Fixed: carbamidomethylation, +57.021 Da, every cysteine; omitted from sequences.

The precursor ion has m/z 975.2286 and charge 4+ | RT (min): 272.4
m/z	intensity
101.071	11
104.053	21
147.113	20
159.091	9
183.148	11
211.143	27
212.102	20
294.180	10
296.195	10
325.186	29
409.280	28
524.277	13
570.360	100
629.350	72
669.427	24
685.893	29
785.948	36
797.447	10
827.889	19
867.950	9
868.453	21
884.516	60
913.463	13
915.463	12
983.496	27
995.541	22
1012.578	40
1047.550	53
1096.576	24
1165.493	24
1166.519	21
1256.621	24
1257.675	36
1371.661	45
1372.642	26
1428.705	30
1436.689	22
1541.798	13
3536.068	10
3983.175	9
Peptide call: QTRPVQSWLCDPDAMEQGETPLTMLQSQVPNIVK at M+1 - 85%; else QTRPVQSWLCDPDAMEQ(+0.98)GETPLTMLQSQVPNIVK - 5%
Calculated monoisotopic mass: 3895.8907 Da | Share of listed intensity explained: 59% | Source protein: Cullin-associated NEDD8-dissociated protein 1 (CAND1, Q86VP6) | Position in protein: 404-437 | Observed mass: 3896.885 Da (M+1 peak) | Order not shown by the fragments: Q1-W8, P12-A14, M15-T20, P21-L25, S27-Q28, P30-V33
Fragment ions (best match):
101.071	11	a1
104.053	21	M immonium
147.113	20	y1
159.091	9	W immonium
183.148	11	int. PL-CO
211.143	27	int. PL
212.102	20	b2-H2O
294.180	10	unassigned
296.195	10	unassigned
325.186	29	int. PVQ
409.280	28	unassigned
524.277	13	unassigned
570.360	100	y5
629.350	72	unassigned
669.427	24	y6
685.893	29	unassigned
785.948	36	unassigned
797.447	10	unassigned
827.889	19	b14^2
867.950	9	unassigned
868.453	21	unassigned
884.516	60	y8
913.463	13	unassigned
915.463	12	unassigned
983.496	27	b8
995.541	22	y9-NH3
1012.578	40	y9
1047.550	53	y19-H2O^2
1096.576	24	b9
1165.493	24	b20^2
1166.519	21	unassigned
1256.621	24	b10
1257.675	36	unassigned
1371.661	45	b11
1372.642	26	unassigned
1428.705	30	unassigned
1436.689	22	unassigned
1541.798	13	unassigned
3536.068	10	unassigned
3983.175	9	unassigned

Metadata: The sample comes from Homo sapiens. Sample conditions: fraction: 04. Proteins were digested with trypsin. Ions fragmented via HCD.